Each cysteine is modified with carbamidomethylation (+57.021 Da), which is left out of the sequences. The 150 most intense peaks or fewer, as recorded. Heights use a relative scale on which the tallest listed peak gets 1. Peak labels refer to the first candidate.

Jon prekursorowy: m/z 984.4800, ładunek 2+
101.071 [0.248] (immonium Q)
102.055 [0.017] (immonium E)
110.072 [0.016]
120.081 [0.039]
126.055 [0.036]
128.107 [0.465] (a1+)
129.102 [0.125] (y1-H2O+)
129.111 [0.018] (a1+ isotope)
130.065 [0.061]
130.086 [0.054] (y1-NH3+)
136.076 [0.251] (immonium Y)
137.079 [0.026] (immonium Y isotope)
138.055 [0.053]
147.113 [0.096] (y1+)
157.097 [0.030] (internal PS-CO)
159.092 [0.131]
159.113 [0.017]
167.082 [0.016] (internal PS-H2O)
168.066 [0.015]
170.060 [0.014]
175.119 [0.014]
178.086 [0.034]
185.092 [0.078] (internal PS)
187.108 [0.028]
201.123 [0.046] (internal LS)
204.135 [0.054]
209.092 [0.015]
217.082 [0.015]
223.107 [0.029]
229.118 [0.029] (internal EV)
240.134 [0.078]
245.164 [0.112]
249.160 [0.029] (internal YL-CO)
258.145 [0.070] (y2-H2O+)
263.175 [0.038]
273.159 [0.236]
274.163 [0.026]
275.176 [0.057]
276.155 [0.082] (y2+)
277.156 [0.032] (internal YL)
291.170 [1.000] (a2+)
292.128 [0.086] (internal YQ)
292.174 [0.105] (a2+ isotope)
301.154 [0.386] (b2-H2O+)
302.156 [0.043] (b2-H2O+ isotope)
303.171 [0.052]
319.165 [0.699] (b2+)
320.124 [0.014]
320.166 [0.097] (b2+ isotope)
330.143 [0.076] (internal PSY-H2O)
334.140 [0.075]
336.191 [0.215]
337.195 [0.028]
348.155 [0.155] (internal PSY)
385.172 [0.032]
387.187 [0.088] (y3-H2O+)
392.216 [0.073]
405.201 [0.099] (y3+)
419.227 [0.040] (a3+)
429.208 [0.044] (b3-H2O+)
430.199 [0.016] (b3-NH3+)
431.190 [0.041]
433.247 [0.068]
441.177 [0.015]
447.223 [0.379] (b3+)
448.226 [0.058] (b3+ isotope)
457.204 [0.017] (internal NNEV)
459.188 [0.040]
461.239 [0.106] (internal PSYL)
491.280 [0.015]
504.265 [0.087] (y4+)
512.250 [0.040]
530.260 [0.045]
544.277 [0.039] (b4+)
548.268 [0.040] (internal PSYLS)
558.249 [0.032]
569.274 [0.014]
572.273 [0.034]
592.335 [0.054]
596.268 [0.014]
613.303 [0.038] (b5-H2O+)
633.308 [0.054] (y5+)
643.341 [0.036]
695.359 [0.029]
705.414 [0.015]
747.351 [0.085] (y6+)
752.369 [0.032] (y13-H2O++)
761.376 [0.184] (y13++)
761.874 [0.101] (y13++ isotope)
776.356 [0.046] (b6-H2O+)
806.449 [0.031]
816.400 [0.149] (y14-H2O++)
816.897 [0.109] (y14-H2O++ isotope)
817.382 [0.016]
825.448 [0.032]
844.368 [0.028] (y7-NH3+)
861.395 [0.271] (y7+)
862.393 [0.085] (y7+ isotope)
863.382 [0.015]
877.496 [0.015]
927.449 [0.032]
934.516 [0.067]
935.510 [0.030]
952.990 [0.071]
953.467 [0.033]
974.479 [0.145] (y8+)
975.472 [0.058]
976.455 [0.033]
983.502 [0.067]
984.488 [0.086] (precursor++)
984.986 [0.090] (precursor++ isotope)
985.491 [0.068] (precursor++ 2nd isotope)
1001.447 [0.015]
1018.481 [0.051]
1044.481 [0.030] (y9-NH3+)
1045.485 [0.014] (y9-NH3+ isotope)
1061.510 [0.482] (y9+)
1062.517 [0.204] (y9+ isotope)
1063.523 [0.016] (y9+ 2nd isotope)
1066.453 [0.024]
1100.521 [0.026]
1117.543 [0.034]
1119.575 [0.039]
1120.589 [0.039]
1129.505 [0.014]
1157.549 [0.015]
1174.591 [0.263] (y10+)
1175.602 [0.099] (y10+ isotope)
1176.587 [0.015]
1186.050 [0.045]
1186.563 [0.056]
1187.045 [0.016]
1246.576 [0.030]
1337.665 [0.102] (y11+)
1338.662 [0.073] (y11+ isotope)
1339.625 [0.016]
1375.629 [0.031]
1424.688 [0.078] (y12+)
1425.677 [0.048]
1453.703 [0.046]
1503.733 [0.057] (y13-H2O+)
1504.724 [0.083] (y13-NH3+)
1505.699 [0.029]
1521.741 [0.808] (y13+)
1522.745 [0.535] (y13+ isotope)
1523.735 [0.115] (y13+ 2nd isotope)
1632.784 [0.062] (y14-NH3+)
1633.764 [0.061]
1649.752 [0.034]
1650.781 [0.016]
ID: [Acetyl]-IYQPSYLSINNEVEEK
Reliability: 0.90
Precursor error: -3.5 ppm
Intensity explained: 75%
Bonds covered: 14 of 15
Protein: Mitogen-activated protein kinase kinase kinase 5 (MAP3K5, Q99683)
Protein's organism: Homo sapiens
Order not shown by the fragments: I1-Y2

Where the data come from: Material from Homo sapiens was analysed. The sample: tag: FLAG. The protein sample was treated with trypsin for digestion. Fragmentation was carried out by HCD.